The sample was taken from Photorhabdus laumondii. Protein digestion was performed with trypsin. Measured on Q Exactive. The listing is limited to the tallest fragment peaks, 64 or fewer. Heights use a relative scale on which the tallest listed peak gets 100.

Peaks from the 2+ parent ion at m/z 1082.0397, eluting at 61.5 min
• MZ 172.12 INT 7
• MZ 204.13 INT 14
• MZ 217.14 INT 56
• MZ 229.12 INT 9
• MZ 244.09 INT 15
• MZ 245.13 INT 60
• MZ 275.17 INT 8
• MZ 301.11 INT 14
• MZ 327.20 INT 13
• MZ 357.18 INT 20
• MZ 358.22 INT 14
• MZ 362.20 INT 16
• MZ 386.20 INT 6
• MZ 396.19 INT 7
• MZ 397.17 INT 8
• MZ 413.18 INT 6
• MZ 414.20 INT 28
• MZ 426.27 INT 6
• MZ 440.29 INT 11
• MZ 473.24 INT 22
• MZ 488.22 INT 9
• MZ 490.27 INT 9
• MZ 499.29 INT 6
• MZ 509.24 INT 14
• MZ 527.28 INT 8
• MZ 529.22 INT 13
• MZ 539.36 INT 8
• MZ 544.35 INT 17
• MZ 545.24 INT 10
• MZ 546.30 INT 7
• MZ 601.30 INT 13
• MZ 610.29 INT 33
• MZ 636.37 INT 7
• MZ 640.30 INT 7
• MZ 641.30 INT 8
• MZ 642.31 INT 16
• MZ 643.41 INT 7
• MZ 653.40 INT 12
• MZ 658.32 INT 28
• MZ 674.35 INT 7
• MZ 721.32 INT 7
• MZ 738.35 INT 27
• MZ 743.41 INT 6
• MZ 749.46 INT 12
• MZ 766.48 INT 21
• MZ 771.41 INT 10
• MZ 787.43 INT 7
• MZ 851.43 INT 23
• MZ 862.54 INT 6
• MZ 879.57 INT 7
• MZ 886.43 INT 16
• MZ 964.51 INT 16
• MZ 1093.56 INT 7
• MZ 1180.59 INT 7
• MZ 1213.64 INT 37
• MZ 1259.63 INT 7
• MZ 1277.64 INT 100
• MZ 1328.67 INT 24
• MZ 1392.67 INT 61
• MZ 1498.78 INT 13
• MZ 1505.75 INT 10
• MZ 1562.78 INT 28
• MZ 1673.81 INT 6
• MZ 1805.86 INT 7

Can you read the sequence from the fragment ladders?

The 2+ precursor at m/z 1082.0397 corresponds to a neutral mass of 2162.065 Da.

y ladder as read from the C-terminus, with water plus a proton (19.018) as the base:
y2 204.13: +185.11 = a gap consistent with G + K
y3 275.17: +71.04 = A
y4 362.20: +87.03 = S
y5 509.24: +147.04 = M(+15.99)
y6 610.29: +101.05 = T
y7 738.35: +128.06 = Q
y8 851.43: +113.08 = L/I
y9 964.51: +113.08 = L/I
y10 1093.56: +129.05 = E
y11 1180.59: +87.03 = S
y12 1277.64: +97.05 = P
y13 1392.67: +115.03 = D
y14 1505.75: +113.08 = L/I
y15 1562.78: +57.03 = G
y17 1805.86: +243.08 = a gap consistent with D + Q, or E + N
Delta (MH+ - last y): 357.21 = an unassigned stretch

Take a proton (1.007) as the start and read the b series from the N-terminus:
b2 245.13: +244.12 = a gap consistent with F + P, or L/I + M
b3 358.22: +113.09 = L/I
b4 473.24: +115.02 = D
b5 601.30: +128.06 = Q
b6 658.32: +57.02 = G
b7 771.41: +113.09 = L/I
b8 886.43: +115.02 = D

Partial sequence: [244.12]LDQGLDPSELLQTM(ox)SA[185.11]. Read L as L or I.

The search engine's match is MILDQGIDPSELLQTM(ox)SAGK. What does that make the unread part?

MI accounts for the 244.12 gap (calc. 244.125).
GK accounts for the 185.11 gap (calc. 185.116).
Calculated mass 2162.060 Da; observed 2162.065 Da.

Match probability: 99%
Peak annotations: 204.13 [y2+], 275.17 [y3+], 362.20 [y4+], 509.24 [y5+], 610.29 [y6+], 738.35 [y7+], 851.43 [y8+], 964.51 [y9+], 1093.56 [y10+], 1180.59 [y11+], 1277.64 [y12+], 1392.67 [y13+], 1505.75 [y14+], 1562.78 [y15+], 1805.86 [y17+], 245.13 [b2+], 358.22 [b3+], 473.24 [b4+], 601.30 [b5+], 658.32 [b6+], 771.41 [b7+], 886.43 [b8+], 546.30 [y6-CH4SO+], 674.35 [y7-CH4SO+], 721.32 [y7-NH3+], 787.43 [y8-CH4SO+], 1213.64 [y12-CH4SO+], 1259.63 [y12-H2O+], 1328.67 [y13-CH4SO+], 1498.78 [y15-CH4SO+], 1673.81 [y16-NH3+], 641.30 [b6-NH3+], 217.14 [a2+], 743.41 [a7+], 229.12 [int. LD], 244.09 [int. DQ], 301.11 [int. DQG], 357.18 [int. LDQ], 414.20 [int. LDQG]